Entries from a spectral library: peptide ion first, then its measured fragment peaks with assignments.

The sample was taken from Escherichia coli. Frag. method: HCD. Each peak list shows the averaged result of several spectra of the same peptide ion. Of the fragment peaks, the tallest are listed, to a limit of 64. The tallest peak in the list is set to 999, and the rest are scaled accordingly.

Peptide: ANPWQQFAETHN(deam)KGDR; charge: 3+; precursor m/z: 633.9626
136.076 218
141.066 192
147.113 129
157.133 167
158.092 82 a2
159.091 155 Imm-W
169.061 189 b2-17
175.119 446 y1
185.128 105
186.087 283 b2
186.123 73 int(KG)
187.144 82
215.139 75
256.144 409 int(PW-28)
284.138 430 int(PW)
302.098 87
303.177 130
315.144 78 int(WQ)
320.693 71
347.167 129 y3
364.177 94 y6^2
398.251 92
409.698 71
412.198 206 int(PWQ)
414.701 125 y7^2
438.209 143 int(HN(deam)KG)
440.237 170
475.263 567 y4
494.751 142
511.335 210
514.741 113 y9^2
540.256 109 int(PWQQ)
544.285 94
566.596 97
568.295 144
572.269 735 y14^3
588.275 197 y10^2
590.291 506 y5
640.378 107
643.299 144 y11-18^2
643.793 243 y11-17^2
652.304 173 y11^2
697.401 78
698.816 109
707.328 234 b6-18
707.823 524 y12-17^2
716.332 286 y12^2
727.346 156 y6
731.358 145
801.362 74
809.373 288 y13^2
812.427 999
818.391 201
828.396 152 y7
857.900 267 y14^2
875.411 869
882.506 76
911.494 480
988.493 330
1024.580 74
1028.474 162 y9
1082.589 134
1175.545 151 y10
1303.604 77 y11
Estimated probability: 99%

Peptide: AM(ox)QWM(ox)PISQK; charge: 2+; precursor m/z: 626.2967
101.071 224 Imm-Q
102.055 104
110.072 288
120.081 102
127.087 112
129.102 552 y1-18
130.087 207 y1-17
134.993 137
136.076 295
138.055 999
147.113 387 y1
155.082 241 b2-64
157.134 550
171.113 87
175.119 217
178.054 880
183.149 99
185.129 304
197.128 152
202.053 325
210.026 311
215.139 93
216.098 93
219.080 488 b2
236.107 74
257.161 63 y2-18
258.146 107 y2-17
272.172 244
275.172 87 y2
276.101 83
280.067 218
283.140 135 b3-64
347.138 230 b3
362.204 560 y3
445.154 102
508.255 130 y8-18^2
533.219 120 b4
562.296 123
572.341 950 y5
594.297 181 parent-64^2
608.288 158
616.255 106 b5-64
617.330 304
655.379 124 y6-64
680.251 97 b5
719.376 290 y6
765.336 127
841.455 130 y7-64
905.455 253 y7
937.389 266
952.488 155
969.512 147 y8-64
1016.490 156 y8-17
1033.514 220 y8
1067.436 211
Estimated probability: 99%